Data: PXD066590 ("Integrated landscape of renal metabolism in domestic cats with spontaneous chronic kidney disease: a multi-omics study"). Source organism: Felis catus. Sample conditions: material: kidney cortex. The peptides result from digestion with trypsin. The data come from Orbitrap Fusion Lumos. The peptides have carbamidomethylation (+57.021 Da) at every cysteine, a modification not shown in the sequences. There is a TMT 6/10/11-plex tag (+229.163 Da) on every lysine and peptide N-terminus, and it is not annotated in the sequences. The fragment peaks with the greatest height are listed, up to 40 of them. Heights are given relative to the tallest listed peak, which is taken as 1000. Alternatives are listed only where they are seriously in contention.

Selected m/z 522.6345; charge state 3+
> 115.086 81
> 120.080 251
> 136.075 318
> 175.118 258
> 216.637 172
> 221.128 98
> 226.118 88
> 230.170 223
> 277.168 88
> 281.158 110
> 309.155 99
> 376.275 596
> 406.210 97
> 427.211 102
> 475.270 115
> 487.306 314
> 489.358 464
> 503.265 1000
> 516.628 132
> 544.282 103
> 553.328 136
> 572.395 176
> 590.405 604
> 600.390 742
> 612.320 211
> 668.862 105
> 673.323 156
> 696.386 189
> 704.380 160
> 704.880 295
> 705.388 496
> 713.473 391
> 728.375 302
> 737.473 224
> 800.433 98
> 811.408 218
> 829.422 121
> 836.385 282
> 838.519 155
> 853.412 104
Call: SGEPQTFTLK
Conf.: 0.99
Chemical formula: C65[13C]8H118N14[15N]2O21
Precursor mass error: -3.2 ppm
Matched intensity: 47%
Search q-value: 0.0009
Organism: Felis catus
Neutral mass: 1564.882 Da
Order not shown by the fragments: S1-E3, P4-Q5
Matched peaks:
120.08  Imm-F
226.12  internal PQ
230.17  cleaved tag
376.28  y1
475.27  a3
489.36  y2
503.27  b3
516.63  parent-H2O^3
572.40  y3-H2O
590.41  y3
728.38  b5
737.47  y4
811.41  b6-H2O
829.42  b6
838.52  y5